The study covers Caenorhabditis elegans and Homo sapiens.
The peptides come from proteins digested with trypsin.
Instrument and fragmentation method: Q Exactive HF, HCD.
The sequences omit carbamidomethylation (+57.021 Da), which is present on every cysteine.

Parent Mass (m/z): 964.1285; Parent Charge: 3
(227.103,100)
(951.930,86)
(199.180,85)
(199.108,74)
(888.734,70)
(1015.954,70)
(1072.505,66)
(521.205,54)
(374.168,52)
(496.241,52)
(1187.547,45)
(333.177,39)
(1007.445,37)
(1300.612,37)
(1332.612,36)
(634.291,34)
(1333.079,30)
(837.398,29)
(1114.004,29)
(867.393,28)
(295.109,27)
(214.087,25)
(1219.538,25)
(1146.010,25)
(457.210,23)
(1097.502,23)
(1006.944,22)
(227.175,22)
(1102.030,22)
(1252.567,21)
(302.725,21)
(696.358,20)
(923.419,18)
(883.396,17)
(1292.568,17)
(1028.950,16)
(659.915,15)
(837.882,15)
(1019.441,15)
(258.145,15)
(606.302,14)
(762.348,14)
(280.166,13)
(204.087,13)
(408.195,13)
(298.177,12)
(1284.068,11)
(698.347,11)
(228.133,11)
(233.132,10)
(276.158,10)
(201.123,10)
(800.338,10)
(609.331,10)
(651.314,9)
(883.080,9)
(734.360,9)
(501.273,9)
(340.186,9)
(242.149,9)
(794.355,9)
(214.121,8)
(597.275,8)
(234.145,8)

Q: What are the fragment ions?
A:
276.158 y2
333.177 y3
496.241 y4
609.331 y5
696.358 y6
1097.502 y11
837.398 y16²⁺
923.419 y18²⁺
951.930 y19²⁺
1015.954 y20²⁺
1072.505 y21²⁺
1146.010 y22²⁺
1219.538 y23²⁺
1284.068 y24²⁺
1332.612 y25²⁺
888.734 y25³⁺
227.175 b2
258.145 y2-H2O
1006.944 y20-H2O²⁺
1007.445 y20-NH3²⁺
1187.547 y23-CH4SO²⁺
199.180 a2
199.108 internal PE-CO
201.123 internal SI
227.103 internal PE
242.149 internal IQ
295.109 internal FM(+15.99)
340.186 internal IPE
408.195 internal FM(+15.99)I
521.205 internal PEFM(+15.99)
634.291 internal PEFM(+15.99)I
762.348 internal PEFM(+15.99)IQ

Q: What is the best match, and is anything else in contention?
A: IIPEFM(+15.99)IQGGDFTRGN(+0.98)GTGGESIYGEK
Estimated confidence: fairly high